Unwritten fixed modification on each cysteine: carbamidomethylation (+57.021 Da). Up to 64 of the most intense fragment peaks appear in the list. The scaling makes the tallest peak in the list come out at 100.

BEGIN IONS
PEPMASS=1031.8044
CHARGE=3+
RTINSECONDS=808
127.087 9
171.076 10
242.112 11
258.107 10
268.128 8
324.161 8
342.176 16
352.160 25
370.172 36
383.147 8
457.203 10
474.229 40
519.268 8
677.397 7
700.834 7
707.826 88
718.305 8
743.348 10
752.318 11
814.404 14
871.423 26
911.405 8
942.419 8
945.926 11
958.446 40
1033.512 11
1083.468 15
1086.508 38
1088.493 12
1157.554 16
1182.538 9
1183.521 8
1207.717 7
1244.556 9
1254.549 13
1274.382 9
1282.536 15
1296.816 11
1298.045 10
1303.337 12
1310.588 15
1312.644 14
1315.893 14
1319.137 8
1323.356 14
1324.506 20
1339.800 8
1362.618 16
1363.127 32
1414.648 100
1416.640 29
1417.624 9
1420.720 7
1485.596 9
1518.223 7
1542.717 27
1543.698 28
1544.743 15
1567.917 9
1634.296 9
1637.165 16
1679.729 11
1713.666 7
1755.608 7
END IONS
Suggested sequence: not identified
Precursor neutral mass: 3092.391 Da

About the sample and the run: Peptides were generated by digestion with trypsin. Run on LTQ Orbitrap Velos.